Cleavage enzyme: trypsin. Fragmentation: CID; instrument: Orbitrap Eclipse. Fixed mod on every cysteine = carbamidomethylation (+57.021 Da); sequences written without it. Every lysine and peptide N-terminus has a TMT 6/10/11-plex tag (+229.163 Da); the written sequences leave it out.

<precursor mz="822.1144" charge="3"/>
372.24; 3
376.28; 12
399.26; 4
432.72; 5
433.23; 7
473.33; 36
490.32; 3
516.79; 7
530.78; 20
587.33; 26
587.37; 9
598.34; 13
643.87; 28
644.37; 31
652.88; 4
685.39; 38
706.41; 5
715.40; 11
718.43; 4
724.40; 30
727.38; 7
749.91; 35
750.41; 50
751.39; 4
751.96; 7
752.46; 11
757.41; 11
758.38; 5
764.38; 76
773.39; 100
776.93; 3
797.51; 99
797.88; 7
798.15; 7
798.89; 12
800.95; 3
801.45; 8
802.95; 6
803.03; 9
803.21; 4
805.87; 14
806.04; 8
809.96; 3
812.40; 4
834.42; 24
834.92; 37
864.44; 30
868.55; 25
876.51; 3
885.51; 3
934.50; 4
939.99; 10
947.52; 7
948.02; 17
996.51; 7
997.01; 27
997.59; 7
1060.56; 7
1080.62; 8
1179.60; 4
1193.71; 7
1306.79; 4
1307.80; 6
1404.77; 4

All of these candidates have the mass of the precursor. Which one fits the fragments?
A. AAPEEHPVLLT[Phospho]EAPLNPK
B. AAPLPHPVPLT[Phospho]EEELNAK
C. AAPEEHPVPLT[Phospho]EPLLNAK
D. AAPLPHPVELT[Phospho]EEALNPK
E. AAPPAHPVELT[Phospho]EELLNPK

Answer: A
Matched ions (b and y): 21 for A, 2 for B, 10 for C, 5 for D and 5 for E.

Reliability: confident, 99%
Fragment ions: 372.24 b2 | 376.28 y1 | 399.26 y5^2 | 432.72 b6^2 | 473.33 y2 | 530.78 b8^2 | 587.33 b9^2 | 587.37 y3 | 598.34 b4 | 643.87 b10^2 | 644.37 b10^2 isotope | 685.39 b11-98^2 | 727.38 b5 | 749.91 b12-98^2 | 750.41 b12-98^2 isotope | 751.96 y12-98^2 | 752.46 y12-98^2 isotope | 797.51 y5 | 798.89 b12^2 | 800.95 y12^2 | 834.42 b13^2 | 834.92 b13^2 isotope | 864.44 b6 | 868.55 y6 | 947.52 b16-98^2 | 996.51 b16^2 | 997.59 y7 | 1060.56 b8 | 1080.62 y8-98 | 1193.71 y9-98 | 1306.79 y10-98 | 1307.80 y10-98 isotope | 1404.77 y10